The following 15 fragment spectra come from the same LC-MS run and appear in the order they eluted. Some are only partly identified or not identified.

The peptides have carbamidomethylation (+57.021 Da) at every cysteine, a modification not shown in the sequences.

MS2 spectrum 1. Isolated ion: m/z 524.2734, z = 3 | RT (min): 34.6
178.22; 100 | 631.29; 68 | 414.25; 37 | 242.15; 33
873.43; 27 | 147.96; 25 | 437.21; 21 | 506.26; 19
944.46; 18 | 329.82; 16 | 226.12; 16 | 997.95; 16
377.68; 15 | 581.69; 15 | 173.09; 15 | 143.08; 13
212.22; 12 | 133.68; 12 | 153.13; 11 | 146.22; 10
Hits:
#1 AAVAATAAAK(+114.04)GNGGGGGR, fairly high
Theoretical neutral mass: 1569.7972 Da
Bond coverage: 5 of 17
Taxon: Homo sapiens
Residues whose order the peaks leave open: A4-A8, G11-R18
Assignments:
m/z 631.29: y8
m/z 873.43: y9
m/z 437.21: y9^2+
m/z 944.46: y10
m/z 143.08: b2
m/z 242.15: b3

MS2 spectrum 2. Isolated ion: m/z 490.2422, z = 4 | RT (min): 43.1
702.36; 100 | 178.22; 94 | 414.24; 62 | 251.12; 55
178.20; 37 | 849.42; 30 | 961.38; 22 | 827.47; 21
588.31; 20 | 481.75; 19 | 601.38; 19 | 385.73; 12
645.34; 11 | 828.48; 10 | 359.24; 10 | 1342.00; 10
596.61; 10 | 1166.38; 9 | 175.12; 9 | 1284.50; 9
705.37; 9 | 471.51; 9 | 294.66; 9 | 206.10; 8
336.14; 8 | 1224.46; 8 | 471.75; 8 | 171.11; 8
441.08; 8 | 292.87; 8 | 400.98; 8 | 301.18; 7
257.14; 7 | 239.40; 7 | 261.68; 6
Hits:
#1 AVAGKEEEDSDPEK(+114.04)ALR, fairly high
Theoretical neutral mass: 1956.9389 Da
Bond coverage: 6 of 16
Taxon: Homo sapiens
Residues whose order the peaks leave open: A1-V2, A3-S10, P12-E13, A15-L16
Assignments:
m/z 175.12: y1
m/z 359.24: y3
m/z 601.38: y4
m/z 827.47: y6
m/z 414.24: y6^2+
m/z 471.75: y7^2+
m/z 596.61: y15^3+
m/z 171.11: b2

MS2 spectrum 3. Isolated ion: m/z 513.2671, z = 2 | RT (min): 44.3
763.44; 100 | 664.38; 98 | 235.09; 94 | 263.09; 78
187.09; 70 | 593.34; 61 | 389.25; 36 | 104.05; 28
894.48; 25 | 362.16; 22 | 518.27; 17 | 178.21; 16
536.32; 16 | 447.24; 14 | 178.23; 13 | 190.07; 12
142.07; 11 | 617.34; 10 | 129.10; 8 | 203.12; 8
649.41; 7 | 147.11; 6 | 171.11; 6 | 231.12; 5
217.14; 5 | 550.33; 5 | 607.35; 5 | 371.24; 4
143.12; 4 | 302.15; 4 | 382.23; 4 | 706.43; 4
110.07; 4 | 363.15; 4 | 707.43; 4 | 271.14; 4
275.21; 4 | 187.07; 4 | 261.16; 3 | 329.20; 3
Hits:
#1 MMVAGFK(+114.04)K, fairly high
Theoretical neutral mass: 1024.5198 Da
Bond coverage: 7 of 7
Taxon: Homo sapiens
Residues whose order the peaks leave open: none
Assignments:
m/z 147.11: y1
m/z 389.25: y2
m/z 536.32: y3
m/z 593.34: y4
m/z 664.38: y5
m/z 763.44: y6
m/z 382.23: y6^2+
m/z 894.48: y7
m/z 263.09: b2
m/z 362.16: b3
m/z 129.10: y1-H2O
m/z 371.24: y2-H2O
m/z 235.09: a2
m/z 143.12: internal-VA-CO
m/z 171.11: internal-VA
m/z 203.12: internal-MV-CO
m/z 231.12: internal-MV
m/z 302.15: internal-MVA
m/z 447.24: internal-GFK(+114.04)
m/z 518.27: internal-AGFK(+114.04)
m/z 104.05: immonium M

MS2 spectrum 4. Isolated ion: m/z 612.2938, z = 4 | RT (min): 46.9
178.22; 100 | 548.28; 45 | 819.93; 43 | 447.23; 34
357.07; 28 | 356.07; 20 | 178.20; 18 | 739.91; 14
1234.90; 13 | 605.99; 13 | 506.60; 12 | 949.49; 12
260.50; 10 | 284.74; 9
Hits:
#1 HM(+15.99)AGLK(+114.04)VYNVDGPSNNATGQSR, low
Assignments:
m/z 447.23: y4
m/z 548.28: y5

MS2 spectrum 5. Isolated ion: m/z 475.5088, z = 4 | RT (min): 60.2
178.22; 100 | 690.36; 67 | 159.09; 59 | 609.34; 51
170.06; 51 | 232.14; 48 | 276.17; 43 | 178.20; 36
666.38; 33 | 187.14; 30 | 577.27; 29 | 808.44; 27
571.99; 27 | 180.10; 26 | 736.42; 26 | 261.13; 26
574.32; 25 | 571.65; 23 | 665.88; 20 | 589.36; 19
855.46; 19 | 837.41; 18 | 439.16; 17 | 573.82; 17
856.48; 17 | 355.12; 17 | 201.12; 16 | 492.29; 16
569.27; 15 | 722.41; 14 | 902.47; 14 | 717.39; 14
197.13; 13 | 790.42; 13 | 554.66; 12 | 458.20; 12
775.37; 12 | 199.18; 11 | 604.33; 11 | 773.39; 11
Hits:
#1 WPGDILAYKEHLK(+114.04)SK, medium
#2 WPGDILAYKEHLKSK(+114.04), very low
Taxon: Homo sapiens
Assignments, taking the likeliest candidate:
m/z 589.36: y4
m/z 197.13: y4^3+
m/z 855.46: y6
m/z 492.29: y7^2+
m/z 573.82: y8^2+
m/z 609.34: y9^2+
m/z 665.88: y10^2+
m/z 722.41: y11^2+
m/z 808.44: y13^2+
m/z 571.65: y14^3+
m/z 569.27: b5
m/z 159.09: immonium W
m/z 571.99: y14^3+ isotope

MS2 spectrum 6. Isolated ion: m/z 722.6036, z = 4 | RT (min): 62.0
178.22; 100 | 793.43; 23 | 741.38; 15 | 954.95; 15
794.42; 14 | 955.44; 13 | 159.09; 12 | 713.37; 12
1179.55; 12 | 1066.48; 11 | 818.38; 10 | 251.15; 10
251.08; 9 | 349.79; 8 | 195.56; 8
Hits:
#1 LHTIEQAWEQETK(+114.04)LGNESSMDKAK, low
Assignments:
m/z 1066.48: y10
m/z 1179.55: y11
m/z 954.95: y16^2+
m/z 251.15: b2
m/z 793.43: b7
m/z 159.09: immonium W

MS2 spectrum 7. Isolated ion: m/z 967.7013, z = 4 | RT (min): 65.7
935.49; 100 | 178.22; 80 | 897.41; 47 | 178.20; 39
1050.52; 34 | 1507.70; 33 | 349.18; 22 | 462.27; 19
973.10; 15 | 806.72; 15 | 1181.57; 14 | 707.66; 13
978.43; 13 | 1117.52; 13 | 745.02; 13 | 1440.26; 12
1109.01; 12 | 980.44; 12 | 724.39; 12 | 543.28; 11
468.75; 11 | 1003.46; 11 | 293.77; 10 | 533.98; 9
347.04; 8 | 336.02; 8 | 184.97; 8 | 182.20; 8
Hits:
#1 HGGYKPSDEHK(+114.04)TDLNPDNLQGGDDLDPNYVLSSR, medium
#2 HGGYK(+114.04)PSDEHKTDLNPDNLQGGDDLDPNYVLSSR, very low
Taxon: Homo sapiens
Assignments, taking the likeliest candidate:
m/z 349.18: y3
m/z 462.27: y4
m/z 724.39: y6
m/z 935.49: y8
m/z 1050.52: y9
m/z 1507.70: y14
m/z 543.28: b5
m/z 897.41: b15^2+
m/z 1003.46: b17^2+
m/z 745.02: b19^3+
m/z 806.72: b21^3+
m/z 978.43: b26^3+
m/z 980.44: y18-H2O^2+

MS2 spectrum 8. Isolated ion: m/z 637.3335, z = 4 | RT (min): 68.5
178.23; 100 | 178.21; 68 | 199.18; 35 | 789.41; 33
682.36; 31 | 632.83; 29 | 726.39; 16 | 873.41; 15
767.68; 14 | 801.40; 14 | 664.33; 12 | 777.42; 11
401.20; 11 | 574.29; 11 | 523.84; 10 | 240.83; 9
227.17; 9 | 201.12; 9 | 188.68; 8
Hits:
#1 QEILENK(+114.04)DVVVQHVHFDGLGR, low
Assignments:
m/z 801.40: y7
m/z 401.20: y7^2+
m/z 632.83: y11^2+
m/z 682.36: y12^2+
m/z 789.41: y14^2+
m/z 574.29: y10-H2O^2+

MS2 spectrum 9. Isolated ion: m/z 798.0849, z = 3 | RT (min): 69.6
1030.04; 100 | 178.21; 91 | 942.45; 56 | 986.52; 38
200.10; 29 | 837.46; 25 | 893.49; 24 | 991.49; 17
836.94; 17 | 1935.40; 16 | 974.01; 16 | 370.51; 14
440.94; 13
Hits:
#1 YGISGELAMRPLASLSGGQK(+114.04)SR, low
Assignments:
m/z 836.94: y15^2+
m/z 893.49: y16^2+
m/z 986.52: y18^2+
m/z 1030.04: y19^2+

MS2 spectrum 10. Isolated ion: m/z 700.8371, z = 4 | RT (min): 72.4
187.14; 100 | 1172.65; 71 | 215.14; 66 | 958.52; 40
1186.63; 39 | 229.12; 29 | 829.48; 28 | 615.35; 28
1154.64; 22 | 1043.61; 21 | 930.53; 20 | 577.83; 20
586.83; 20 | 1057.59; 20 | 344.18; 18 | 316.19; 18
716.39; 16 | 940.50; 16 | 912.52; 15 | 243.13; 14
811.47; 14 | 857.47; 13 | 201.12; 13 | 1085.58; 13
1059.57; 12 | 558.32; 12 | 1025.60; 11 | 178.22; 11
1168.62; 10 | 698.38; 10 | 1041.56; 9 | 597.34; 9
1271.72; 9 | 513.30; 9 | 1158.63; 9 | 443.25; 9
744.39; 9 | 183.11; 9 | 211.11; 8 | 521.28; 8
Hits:
#1 AISVHSTPEGCSSACKMILEIMHK(+114.04), low
#2 AISVHSTPEGCSSACK(+114.04)MILEIMHK, very low
Assignments, taking the likeliest candidate:
m/z 744.39: y11^2+

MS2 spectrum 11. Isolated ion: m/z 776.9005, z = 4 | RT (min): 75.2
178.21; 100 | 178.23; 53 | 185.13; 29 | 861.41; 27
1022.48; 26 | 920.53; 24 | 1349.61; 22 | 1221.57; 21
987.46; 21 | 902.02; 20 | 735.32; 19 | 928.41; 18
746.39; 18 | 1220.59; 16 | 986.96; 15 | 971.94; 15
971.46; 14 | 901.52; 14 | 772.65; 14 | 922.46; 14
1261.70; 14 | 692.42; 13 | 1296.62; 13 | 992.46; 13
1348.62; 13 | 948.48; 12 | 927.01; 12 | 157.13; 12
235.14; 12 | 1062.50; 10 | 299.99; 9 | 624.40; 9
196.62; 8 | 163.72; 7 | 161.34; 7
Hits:
#1 YVK(+114.04)NTHATTHNAYDLEVIDIFKIER, low
Assignments:
m/z 692.42: y5
m/z 920.53: y7
m/z 1261.70: y10
m/z 922.46: b15^2+
m/z 986.96: b16^2+
m/z 235.14: a2
m/z 772.65: parent-NH3^4+

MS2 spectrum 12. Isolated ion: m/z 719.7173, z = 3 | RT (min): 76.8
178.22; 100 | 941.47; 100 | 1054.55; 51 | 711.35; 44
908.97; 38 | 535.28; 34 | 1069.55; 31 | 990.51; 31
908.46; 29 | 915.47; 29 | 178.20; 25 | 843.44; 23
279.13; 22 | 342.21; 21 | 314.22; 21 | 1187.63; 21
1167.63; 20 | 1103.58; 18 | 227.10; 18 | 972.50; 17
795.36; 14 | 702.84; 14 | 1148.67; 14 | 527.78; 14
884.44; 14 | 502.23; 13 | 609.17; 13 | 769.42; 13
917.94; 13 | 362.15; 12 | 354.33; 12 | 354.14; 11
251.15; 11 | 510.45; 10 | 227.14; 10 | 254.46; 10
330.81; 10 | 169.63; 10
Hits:
#1 K(+114.04)VPEFQFLIGDEAATHLK, fairly high
Theoretical neutral mass: 2156.1266 Da
Bond coverage: 7 of 17
Taxon: Homo sapiens
Residues whose order the peaks leave open: K1-V2, P3-Q6, E12-K18
Assignments:
m/z 769.42: y7
m/z 884.44: y8
m/z 941.47: y9
m/z 1054.55: y10
m/z 527.78: y10^2+
m/z 1167.63: y11
m/z 908.46: y16^2+
m/z 342.21: b2
m/z 843.44: b6
m/z 990.51: b7
m/z 1103.58: b8
m/z 972.50: b7-H2O
m/z 314.22: a2
m/z 227.10: internal-PE
m/z 251.15: internal-HL
m/z 502.23: internal-PEFQ
m/z 908.97: y16^2+ isotope

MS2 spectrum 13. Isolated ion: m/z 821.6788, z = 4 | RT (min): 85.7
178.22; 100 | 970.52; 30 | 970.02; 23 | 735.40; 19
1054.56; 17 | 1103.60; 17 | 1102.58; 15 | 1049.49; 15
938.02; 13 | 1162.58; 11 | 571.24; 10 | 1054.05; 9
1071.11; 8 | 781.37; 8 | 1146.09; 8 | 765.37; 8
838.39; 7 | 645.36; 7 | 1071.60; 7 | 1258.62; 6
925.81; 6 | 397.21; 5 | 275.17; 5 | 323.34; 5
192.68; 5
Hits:
#1 ADIPLPEGEASPPAPPLK(+114.04)QVLEM(+15.99)QEQLQK, fairly high
Theoretical neutral mass: 3282.6806 Da
Bond coverage: 9 of 28
Taxon: Homo sapiens
Residues whose order the peaks leave open: A1-P4, L5-A10, P13-A14, P15-V20, E22-Q24, E25-L27, Q28-K29
Assignments:
m/z 275.17: y2
m/z 645.36: y5
m/z 1049.49: y8
m/z 1162.58: y9
m/z 970.02: y15^2+
m/z 1054.05: y17^2+
m/z 1102.58: y18^2+
m/z 735.40: y18^3+
m/z 1146.09: y19^2+
m/z 397.21: b4
m/z 938.02: y15-CH4SO^2+
m/z 571.24: internal-PEGEAS
m/z 970.52: y15^2+ isotope

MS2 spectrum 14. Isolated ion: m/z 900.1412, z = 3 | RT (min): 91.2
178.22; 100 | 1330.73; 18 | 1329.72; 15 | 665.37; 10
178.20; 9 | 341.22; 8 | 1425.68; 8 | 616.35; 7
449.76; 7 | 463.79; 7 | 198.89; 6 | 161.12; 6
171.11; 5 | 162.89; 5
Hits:
#1 GLATSLQNDLQEVPK(+114.04)LYPEFPPK, low
Assignments:
m/z 341.22: y3
m/z 1329.72: y10
m/z 665.37: y10^2+
m/z 171.11: b2
m/z 1330.73: y10 isotope

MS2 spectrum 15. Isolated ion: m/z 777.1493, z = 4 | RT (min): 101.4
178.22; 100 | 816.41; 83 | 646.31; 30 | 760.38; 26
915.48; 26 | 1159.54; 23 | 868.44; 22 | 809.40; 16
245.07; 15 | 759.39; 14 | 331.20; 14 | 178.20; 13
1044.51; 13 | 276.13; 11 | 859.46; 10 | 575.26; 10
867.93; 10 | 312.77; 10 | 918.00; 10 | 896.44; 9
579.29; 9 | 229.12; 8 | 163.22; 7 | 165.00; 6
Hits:
#1 FQQGK(+114.04)DLQQYVSVVVLDEVGLAEDSPK, fairly high
Theoretical neutral mass: 3104.5666 Da
Bond coverage: 10 of 26
Taxon: Homo sapiens
Residues whose order the peaks leave open: F1-Q2, Q3-V14, V15-L16, E23-D24, S25-K27
Assignments:
m/z 331.20: y3
m/z 575.26: y5
m/z 646.31: y6
m/z 759.39: y7
m/z 816.41: y8
m/z 915.48: y9
m/z 1044.51: y10
m/z 1159.54: y11
m/z 276.13: b2
m/z 867.93: b14^2+
m/z 809.40: b13-H2O^2+
m/z 229.12: internal-DL
m/z 245.07: internal-DE

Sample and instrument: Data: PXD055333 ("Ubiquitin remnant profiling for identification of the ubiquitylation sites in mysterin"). The biological source of the sample is Homo sapiens. Recorded for this sample: strain: HEK293T; material: cells; genotype: mysterin ATPase mutant (K2426A/K2775A) overexpression; extract: K-ε-GG ubiquitin remnant peptide enrichment. The digesting enzyme was trypsin. Mass spectrometer: Orbitrap Fusion Lumos. Fragmentation method: HCD.